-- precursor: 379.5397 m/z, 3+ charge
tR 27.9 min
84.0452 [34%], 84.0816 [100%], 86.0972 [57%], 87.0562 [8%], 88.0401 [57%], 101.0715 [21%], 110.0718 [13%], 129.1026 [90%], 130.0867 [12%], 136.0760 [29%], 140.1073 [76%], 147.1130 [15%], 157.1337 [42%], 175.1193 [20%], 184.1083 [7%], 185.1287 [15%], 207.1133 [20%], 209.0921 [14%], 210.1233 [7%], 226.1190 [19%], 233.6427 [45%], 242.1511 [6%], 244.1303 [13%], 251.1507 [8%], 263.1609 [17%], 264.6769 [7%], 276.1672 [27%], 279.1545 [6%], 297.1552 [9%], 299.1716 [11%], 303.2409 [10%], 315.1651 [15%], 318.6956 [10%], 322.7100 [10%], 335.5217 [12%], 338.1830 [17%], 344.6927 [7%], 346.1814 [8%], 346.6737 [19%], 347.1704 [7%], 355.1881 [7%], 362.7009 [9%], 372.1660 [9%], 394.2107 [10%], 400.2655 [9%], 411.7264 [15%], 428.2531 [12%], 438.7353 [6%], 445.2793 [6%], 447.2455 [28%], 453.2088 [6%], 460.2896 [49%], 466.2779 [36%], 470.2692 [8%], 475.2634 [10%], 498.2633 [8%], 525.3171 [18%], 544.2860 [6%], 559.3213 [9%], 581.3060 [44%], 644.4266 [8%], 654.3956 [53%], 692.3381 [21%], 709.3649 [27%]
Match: DKALQDYRK [near certain]
Modifications: none
Chemical formula: C49H81N15O16
Monoisotopic mass: 1135.5986 Da
Backbone bonds with an ion: 6 of 8
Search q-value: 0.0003
Protein: 26S proteasome regulatory subunit 10B (PSMC6, P62333)
Residues: 6-14
Order not fixed by the main ion series: D1-K2, Y7-R8
Fragment ions: 147.11 -> y1, 466.28 -> y3, 233.64 -> y3++, 581.31 -> y4, 709.36 -> y5, 355.19 -> y5++, 411.73 -> y6++, 447.25 -> y7++, 244.13 -> b2, 315.17 -> b3, 428.25 -> b4, 129.10 -> y1-H2O, 130.09 -> y1-NH3, 692.34 -> y5-NH3, 346.18 -> y5-H2O++, 346.67 -> y5-NH3++, 438.74 -> y7-NH3++, 226.12 -> b2-H2O, 297.16 -> b3-H2O, 88.04 -> a1, 84.05 -> imm. Q-NH3, 84.08 -> imm. K-NH3, 86.10 -> imm. L/I, 101.07 -> imm. Q, 136.08 -> imm. Y

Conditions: Taxonomy: Homo sapiens. Sample conditions: strain: U2OS; material: cells (histone gel bands from total extract). Proteins were cut into peptides with trypsin. Peptides were fragmented with HCD and the spectra were recorded on Q Exactive HF.